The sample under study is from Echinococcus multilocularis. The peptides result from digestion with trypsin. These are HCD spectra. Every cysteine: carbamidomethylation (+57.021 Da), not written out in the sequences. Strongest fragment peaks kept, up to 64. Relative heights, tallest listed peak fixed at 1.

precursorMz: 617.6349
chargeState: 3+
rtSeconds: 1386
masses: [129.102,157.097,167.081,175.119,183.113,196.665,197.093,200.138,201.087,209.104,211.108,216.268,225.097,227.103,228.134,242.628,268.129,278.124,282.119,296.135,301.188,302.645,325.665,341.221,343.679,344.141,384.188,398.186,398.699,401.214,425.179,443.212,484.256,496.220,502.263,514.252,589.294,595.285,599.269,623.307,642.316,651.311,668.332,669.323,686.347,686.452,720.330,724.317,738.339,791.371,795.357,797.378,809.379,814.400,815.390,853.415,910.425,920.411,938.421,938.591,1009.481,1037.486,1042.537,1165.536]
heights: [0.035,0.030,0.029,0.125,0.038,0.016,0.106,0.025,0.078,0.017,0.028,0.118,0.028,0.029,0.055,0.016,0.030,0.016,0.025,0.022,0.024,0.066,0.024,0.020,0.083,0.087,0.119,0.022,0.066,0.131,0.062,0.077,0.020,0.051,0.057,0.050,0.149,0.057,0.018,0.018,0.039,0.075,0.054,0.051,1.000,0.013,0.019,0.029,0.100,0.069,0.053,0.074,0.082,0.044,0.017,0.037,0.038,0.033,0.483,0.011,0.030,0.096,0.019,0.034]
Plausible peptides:
1. (ac)-TAEVAHSAEVQPSTPER | 0.99
Monoisotopic mass: 1849.8806 Da
Matched intensity: 80%
Cleavages seen: 13 of 16
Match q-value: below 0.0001
From protein: Nuclease sensitive element binding protein (EmuJ_000490500, A0A068Y5S9)
Order not shown by the fragments: T1-E3, P15-E16
Peak identities: 175.119 is y1; 197.093 is b2-H2O; 200.138 is int. VQ-CO; 201.087 is int. AE; 209.104 is int. AH; 225.097 is int. HS; 227.103 is int. PE; 228.134 is int. VQ; 242.628 is y4-H2O²⁺; 278.124 is int. AHS-H2O; 296.135 is int. AHS; 343.679 is y6²⁺; 344.141 is b3; 384.188 is y3-NH3; 398.699 is y7-H2O²⁺; 401.214 is y3; 425.179 is int. HSAE; 443.212 is b4; 484.256 is y4-H2O; 502.263 is y4; 514.252 is b5; 589.294 is y5; 651.311 is b6; 668.332 is y6-H2O; 669.323 is y12²⁺; 686.347 is y6; 720.330 is b7-H2O; 738.339 is b7; 791.371 is b8-H2O; 797.378 is y7-NH3; 809.379 is b8; 814.400 is y7; 910.425 is a9; 920.411 is b9-H2O; 938.421 is b9; 1037.486 is b10; 1165.536 is b11